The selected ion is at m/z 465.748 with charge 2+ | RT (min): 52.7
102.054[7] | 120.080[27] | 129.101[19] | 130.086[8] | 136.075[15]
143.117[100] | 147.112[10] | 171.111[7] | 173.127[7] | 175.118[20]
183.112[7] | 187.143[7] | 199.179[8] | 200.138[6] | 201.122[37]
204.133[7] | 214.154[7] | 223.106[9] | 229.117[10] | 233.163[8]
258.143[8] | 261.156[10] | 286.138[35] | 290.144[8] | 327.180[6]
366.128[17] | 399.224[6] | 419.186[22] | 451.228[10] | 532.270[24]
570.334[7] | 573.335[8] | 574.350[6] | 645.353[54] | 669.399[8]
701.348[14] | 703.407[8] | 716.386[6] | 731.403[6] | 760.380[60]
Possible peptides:
1. (+57.02)-LDLLEDR (confidence 85%)
Mods: carbamidomethylation on the N-terminus; Formula: C39H67N11O15; Matched intensity: 61%; Bonds covered: 6 of 6; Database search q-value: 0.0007; Protein match: Neutral alpha-glucosidase AB (GANAB, Q14697); Location: 158-164; Organism: Homo sapiens; Precursor neutral mass: 929.481 Da
Fragment matches: 175.118: y1 | 290.144: y2 | 419.186: y3 | 532.270: y4 | 645.353: y5 | 760.380: y6 | 171.111: b1 | 286.138: b2 | 399.224: b3 | 143.117: a1 | 258.143: a2 | 201.122: int. DL-CO | 229.117: int. DL | 102.054: imm. E

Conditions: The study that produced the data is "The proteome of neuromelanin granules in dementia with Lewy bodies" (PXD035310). Biological source: Homo sapiens. Cleaved with trypsin. Acquisition details: instrument Orbitrap Fusion Lumos, fragmentation HCD.